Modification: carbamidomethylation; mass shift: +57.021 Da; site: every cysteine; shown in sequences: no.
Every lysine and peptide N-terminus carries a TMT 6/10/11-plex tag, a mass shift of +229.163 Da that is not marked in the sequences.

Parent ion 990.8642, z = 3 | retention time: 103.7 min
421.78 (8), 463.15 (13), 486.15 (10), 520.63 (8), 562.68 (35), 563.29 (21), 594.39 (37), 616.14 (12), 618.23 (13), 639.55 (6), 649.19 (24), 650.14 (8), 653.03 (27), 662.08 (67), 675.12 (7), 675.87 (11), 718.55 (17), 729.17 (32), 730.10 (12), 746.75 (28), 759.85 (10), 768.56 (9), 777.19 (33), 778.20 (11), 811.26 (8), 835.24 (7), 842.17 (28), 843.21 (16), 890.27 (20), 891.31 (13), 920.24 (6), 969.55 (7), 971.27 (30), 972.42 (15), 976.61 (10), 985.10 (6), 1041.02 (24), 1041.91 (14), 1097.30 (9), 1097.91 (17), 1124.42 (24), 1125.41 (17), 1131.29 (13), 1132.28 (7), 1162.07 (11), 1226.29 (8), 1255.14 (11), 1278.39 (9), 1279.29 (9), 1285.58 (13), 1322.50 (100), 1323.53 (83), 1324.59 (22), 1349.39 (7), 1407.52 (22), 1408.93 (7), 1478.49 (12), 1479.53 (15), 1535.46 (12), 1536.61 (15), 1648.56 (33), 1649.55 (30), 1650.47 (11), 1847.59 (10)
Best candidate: GDTLLLECFAEGLPTPHIQWSK
Estimated confidence: almost certain
Modifications: only the fixed ones
Chemical formula: C130[13C]8H214N30[15N]2O38S
Monoisotopic mass: 2969.5727 Da
Precursor mass error: -0.6 ppm
Share of listed intensity explained: 69%
Fragment matches:
421.78 8 b6++
463.15 13 y2
486.15 10 ?
520.63 8 ?
562.68 35 y7++
563.29 21 ?
594.39 37 ?
616.14 12 b4
618.23 13 ?
639.55 6 b9++
649.19 24 y3
650.14 8 y3 isotope
653.03 27 ?
662.08 67 y9++
675.12 7 b10++
675.87 11 ?
718.55 17 ?
729.17 32 b5
730.10 12 b5 isotope
746.75 28 y11++
759.85 10 ?
768.56 9 b12++
777.19 33 y4
778.20 11 y4 isotope
811.26 8 y12++
835.24 7 ?
842.17 28 b6
843.21 16 b6 isotope
890.27 20 y5
891.31 13 y5 isotope
920.24 6 y14++
969.55 7 ?
971.27 30 b7
972.42 15 ?
976.61 10 ?
985.10 6 ?
1041.02 24 b17++
1041.91 14 ?
1097.30 9 ?
1097.91 17 b18++
1124.42 24 y7
1125.41 17 y7 isotope
1131.29 13 b8
1132.28 7 b8 isotope
1162.07 11 ?
1226.29 8 ?
1255.14 11 ?
1278.39 9 b9
1279.29 9 ?
1285.58 13 y20++
1322.50 100 y9
1323.53 83 y9 isotope
1324.59 22 ?
1349.39 7 b10
1407.52 22 ?
1408.93 7 ?
1478.49 12 b11
1479.53 15 ?
1535.46 12 b12
1536.61 15 ?
1648.56 33 b13
1649.55 30 b13 isotope
1650.47 11 ?
1847.59 10 ?

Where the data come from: Sample origin: Mus musculus. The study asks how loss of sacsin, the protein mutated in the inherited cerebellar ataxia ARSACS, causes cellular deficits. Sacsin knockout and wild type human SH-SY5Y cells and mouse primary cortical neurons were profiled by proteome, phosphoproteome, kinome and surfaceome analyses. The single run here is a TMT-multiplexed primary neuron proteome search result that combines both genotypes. The proteins were cleaved with trypsin. The spectra were recorded with CID fragmentation. Low-resolution MS/MS; allow 0.5 m/z on fragment masses.